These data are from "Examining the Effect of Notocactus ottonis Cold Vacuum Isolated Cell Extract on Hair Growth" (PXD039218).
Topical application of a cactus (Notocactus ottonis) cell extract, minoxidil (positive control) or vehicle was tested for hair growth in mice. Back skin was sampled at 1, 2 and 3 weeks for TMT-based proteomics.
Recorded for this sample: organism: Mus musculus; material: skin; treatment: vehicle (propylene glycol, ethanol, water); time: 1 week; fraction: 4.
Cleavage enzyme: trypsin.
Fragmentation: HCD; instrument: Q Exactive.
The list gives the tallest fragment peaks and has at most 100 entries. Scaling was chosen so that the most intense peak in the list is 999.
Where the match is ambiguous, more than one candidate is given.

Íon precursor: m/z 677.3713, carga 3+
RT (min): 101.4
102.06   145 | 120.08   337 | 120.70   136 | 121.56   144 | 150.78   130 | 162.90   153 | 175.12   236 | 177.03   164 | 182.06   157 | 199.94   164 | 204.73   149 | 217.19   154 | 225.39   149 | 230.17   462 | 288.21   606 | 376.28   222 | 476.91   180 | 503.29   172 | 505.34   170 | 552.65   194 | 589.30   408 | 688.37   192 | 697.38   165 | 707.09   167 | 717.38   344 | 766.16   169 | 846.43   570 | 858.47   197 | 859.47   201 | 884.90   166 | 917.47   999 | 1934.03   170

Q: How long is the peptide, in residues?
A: It has 17 residues.

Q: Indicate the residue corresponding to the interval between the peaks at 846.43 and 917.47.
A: It works out to 71.04, which fits alanine (A) (residue mass 71.04).

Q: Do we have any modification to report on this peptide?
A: Yes. Modification list: a TMT 6/10/11-plex tag on the N-terminus and carbamidomethylation on C2.

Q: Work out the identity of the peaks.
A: 917.47 = b6+ | 288.21 = y2+ | 846.43 = b5+ | 230.17 = whole tag | 589.30 = y5+ | 717.38 = b4+ | 175.12 = y1+ | 859.47 = y8+ M+1 | 858.47 = y8+ | 688.37 = y6+ | 503.29 = b2+ | 102.06 = immonium E

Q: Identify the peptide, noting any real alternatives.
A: {"(+229.16)-LC(+57.02)VDEAIAAGLVGEDLR": 0.99}

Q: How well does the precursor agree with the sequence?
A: Referenced to the computed m/z of 677.3645, the error is +10.0 ppm.

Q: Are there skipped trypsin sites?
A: Count: 0.

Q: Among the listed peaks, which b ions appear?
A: b2, b4, b5 and b6.